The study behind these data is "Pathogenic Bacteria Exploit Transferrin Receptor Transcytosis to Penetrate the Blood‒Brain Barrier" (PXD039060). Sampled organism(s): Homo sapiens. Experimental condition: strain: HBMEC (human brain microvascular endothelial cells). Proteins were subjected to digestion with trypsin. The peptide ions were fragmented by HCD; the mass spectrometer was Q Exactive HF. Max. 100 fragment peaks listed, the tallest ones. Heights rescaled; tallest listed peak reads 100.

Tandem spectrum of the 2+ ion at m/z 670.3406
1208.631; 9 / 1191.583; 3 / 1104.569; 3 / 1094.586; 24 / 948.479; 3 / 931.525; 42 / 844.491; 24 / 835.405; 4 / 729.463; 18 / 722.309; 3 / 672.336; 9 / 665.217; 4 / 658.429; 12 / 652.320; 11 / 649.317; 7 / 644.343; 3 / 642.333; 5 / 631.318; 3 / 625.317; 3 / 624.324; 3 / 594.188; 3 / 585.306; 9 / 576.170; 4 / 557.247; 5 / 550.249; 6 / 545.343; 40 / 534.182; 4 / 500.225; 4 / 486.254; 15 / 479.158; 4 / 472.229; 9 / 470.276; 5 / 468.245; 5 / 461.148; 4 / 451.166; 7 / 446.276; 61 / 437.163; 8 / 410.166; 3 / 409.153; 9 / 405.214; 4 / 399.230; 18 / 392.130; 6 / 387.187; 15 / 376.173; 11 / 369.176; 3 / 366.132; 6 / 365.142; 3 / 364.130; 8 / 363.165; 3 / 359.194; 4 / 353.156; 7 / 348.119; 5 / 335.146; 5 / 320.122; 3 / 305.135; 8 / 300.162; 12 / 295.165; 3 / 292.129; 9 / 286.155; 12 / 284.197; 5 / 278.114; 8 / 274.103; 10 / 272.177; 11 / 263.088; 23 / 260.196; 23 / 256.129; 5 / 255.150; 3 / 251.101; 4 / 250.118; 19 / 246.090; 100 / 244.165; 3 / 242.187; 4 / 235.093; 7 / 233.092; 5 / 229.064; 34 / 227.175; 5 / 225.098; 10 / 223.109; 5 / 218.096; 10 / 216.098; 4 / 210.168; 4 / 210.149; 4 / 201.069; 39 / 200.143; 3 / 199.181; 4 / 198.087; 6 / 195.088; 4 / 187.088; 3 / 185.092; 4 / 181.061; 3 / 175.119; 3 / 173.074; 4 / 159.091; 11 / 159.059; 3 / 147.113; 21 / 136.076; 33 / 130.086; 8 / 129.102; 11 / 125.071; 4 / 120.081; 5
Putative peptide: MNYSDAIVWLK, 99%
Elemental formula: C62H94N14O17S | Error: +1.8 ppm | Matched intensity: 61% | Backbone bonds with an ion: 10 of 10 | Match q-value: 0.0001 | Protein: Asparagine--tRNA ligase, cytoplasmic (NARS1, O43776) | Location: 391-401 | Precursor neutral mass: 1338.667 Da | Order not shown by the fragments: none
Annotation: 147.113 [y1], 260.196 [y2], 446.276 [y3], 545.343 [y4], 658.429 [y5], 729.463 [y6], 844.491 [y7], 931.525 [y8], 1094.586 [y9], 1208.631 [y10], 246.090 [b2], 409.153 [b3], 129.102 [y1-H2O], 130.086 [y1-NH3], 242.187 [y2-H2O], 229.064 [b2-NH3], 392.130 [b3-NH3], 479.158 [b4-NH3], 594.188 [b5-NH3], 665.217 [b6-NH3], 218.096 [a2], 223.109 [int YS-CO], 233.092 [int YS-H2O], 250.118 [int NY-CO], 251.101 [int YS], 274.103 [int SDA], 278.114 [int NY], 284.197 [int AIV], 286.155 [int VW], 348.119 [int YSD-H2O], 365.142 [int NYS], 366.132 [int YSD], 387.187 [int SDAI], 437.163 [int YSDA], 470.276 [int AIVW], 136.076 [Imm-Y], 159.091 [Imm-W]